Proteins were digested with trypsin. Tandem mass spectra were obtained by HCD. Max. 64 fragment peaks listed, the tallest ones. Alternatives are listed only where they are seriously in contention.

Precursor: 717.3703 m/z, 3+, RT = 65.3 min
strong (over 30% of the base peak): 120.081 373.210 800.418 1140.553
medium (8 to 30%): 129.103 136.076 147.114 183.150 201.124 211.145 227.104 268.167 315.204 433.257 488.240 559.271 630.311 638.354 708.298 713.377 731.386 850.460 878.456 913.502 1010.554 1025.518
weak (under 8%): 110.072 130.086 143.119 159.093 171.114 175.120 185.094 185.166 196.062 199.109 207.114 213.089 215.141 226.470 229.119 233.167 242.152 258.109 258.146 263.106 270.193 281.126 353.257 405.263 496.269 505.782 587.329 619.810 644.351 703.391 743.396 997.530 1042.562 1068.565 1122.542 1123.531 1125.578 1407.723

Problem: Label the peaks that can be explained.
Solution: 147.114 [y1 +K], 373.210 [y3 +PE], 488.240 [y4 +D], 559.271 [y5 +A], 630.311 [y6 +A], 743.396 [y7 +L], 800.418 [y8 +G], 913.502 [y9 +L], 1010.554 [y10 +P], 505.782 [y10²⁺], 1125.578 [y11 +D], 270.193 [b2 +RL], 433.257 [b3 +Y], 587.329 [b5 +PG], 644.351 [b6 +G], 731.386 [b7 +S], 878.456 [b8 +F], 1025.518 [b9 +F], 1140.553 [b10 +D], 129.103 [y1-H2O], 130.086 [y1-NH3], 258.146 [y2-H2O], 713.377 [b7-H2O], 1122.542 [b10-H2O], 1123.531 [b10-NH3], 405.263 [a3], 703.391 [a7], 850.460 [a8], 997.530 [a9], 143.119 [internal-LG-CO], 171.114 [internal-LG], 183.150 [internal-PL-CO], 185.094 [internal-DP-CO], 199.109 [internal-PE-CO], 211.145 [internal-PL], 213.089 [internal-DP], 227.104 [internal-PE], 242.152 [internal-GLA], 258.109 [internal-AAD], 263.106 [internal-FD], 268.167 [internal-PLG], 120.081 [F immonium], 136.076 [Y immonium]

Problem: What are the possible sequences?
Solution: RLYPGGSFFDPLGLAADPEK (confidence 99%)

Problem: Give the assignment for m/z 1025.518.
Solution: At m/z 1025.518 the ion is b9, which denotes the first 9 residues (RLYPGGSFF), charge 1+.

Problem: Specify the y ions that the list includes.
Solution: y1, y3, y4, y5, y6, y7, y8, y9, y10 and y11.

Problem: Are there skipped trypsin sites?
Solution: 1 in total, after R1.